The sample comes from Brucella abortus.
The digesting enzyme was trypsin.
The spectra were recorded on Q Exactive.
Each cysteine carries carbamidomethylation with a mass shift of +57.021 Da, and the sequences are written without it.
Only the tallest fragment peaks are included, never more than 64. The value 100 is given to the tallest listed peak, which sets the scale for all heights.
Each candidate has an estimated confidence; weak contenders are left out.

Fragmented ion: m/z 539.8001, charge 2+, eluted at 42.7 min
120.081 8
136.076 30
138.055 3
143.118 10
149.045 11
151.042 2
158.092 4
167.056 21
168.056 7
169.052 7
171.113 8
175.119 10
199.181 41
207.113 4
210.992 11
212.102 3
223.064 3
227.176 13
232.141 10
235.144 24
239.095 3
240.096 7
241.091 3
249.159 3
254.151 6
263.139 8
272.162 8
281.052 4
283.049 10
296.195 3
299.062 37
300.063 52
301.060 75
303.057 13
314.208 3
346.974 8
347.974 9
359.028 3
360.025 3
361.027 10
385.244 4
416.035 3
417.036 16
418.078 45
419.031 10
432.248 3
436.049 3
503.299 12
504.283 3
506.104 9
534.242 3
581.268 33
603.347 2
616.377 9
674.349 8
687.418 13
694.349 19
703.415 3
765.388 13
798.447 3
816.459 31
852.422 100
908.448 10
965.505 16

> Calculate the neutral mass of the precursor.
Multiplying (m/z − 1.00728) by 2 gives a neutral mass of 1077.586 Da.

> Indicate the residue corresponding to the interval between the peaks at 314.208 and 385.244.
The difference is 71.036, which corresponds to alanine (A), residue mass 71.037.

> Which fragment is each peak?
| m/z | ion |
|---|---|
| 175.119 | y1 +R |
| 232.141 | y2 +G |
| 581.268 | y5 +YGE |
| 694.349 | y6 +L |
| 765.388 | y7 +A |
| 852.422 | y8 +S |
| 965.505 | y9 +L |
| 227.176 | b2 +IL |
| 314.208 | b3 +S |
| 385.244 | b4 +A |
| 158.092 | y1-NH3 |
| 296.195 | b3-H2O |
| 199.181 | a2 |
| 254.151 | int(LSA-H2O) |
| 272.162 | int(LSA) |
| 136.076 | Imm-Y |

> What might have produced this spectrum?
1. ILSALYGEGR: 0.99